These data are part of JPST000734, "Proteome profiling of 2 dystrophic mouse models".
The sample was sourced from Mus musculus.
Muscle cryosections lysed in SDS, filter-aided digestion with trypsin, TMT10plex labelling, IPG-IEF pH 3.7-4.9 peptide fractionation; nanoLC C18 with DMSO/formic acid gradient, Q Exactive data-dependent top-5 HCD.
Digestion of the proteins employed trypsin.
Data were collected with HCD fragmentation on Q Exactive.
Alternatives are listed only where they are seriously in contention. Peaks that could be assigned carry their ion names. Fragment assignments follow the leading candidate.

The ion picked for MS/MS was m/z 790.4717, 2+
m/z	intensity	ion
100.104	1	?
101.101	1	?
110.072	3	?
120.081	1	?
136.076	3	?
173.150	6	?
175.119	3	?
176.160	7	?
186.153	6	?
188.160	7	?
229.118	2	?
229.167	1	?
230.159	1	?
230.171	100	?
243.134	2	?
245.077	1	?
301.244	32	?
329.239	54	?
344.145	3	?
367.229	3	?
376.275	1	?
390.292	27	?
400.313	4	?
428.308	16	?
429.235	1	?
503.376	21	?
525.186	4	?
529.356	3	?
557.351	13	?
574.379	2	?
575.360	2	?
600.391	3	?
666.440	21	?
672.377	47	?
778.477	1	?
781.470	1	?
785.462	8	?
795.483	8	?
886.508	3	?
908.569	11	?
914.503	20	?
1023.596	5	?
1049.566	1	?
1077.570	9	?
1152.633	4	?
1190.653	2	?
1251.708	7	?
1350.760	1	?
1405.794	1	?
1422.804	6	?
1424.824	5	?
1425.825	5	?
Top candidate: not identified
Neutral mass: 1578.929 Da